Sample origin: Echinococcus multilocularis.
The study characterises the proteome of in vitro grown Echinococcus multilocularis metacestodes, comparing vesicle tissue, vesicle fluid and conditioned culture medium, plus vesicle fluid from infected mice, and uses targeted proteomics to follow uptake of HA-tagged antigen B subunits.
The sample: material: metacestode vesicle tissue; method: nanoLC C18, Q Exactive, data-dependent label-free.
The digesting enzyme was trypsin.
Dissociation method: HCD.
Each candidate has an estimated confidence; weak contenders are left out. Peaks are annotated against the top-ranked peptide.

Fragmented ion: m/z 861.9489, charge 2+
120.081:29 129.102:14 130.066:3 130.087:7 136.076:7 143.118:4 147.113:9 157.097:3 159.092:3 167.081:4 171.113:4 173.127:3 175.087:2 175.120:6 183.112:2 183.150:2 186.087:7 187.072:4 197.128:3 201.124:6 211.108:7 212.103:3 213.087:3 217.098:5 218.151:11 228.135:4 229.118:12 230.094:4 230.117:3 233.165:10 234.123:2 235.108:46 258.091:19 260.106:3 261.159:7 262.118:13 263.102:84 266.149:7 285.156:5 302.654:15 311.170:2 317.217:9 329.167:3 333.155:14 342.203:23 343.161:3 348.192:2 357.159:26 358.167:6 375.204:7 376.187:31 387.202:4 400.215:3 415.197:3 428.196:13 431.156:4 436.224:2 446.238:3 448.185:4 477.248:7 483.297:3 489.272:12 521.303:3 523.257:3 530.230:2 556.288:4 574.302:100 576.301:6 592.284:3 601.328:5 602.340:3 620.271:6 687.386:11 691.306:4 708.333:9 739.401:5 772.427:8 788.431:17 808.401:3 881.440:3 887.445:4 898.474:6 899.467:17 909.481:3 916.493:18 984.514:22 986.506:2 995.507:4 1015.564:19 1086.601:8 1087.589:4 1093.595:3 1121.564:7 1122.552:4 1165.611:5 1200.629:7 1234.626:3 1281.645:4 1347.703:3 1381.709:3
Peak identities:
immonium F	120.08
y1-18	129.10
y1-17	130.09
internal AV-28	143.12
y1	147.11
internal AV	171.11
internal NA	186.09
y2-17	201.12
y2	218.15
internal VQ	228.14
internal PC(+57.02)-28	230.09
internal FL-28	233.17
internal FN-28	234.12
a2	235.11
internal PC(+57.02)	258.09
internal C(+57.02)V	260.11
internal FL	261.16
internal FN	262.12
b2	263.10
internal NAV	285.16
y3	317.22
internal FNA	333.16
a3	348.19
internal PC(+57.02)V	357.16
internal LFN	375.20
b3	376.19
internal PC(+57.02)VA	428.20
internal LFNA	446.24
y4	477.25
b4	523.26
y5	574.30
b5-17	620.27
y6	687.39
b6-17	691.31
b6	708.33
y7	788.43
y8-18	898.47
y8-17	899.47
y8	916.49
y9	1015.56
y10	1086.60
y11	1200.63
y12	1347.70
Putative IDs:
  DFLFNAVQTLPC(+57.02)VAK: 0.99
Calculated monoisotopic mass: 1721.8811 Da; Bonds covered: 13 of 14; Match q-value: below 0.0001; From protein: Ribonucleoside diphosphate reductase subunit (EmuJ_000437000, A0A068Y215); Residues: 133-147; Species: Echinococcus multilocularis; Observed mass: 1721.883 Da; Residues whose order the peaks leave open: D1-F2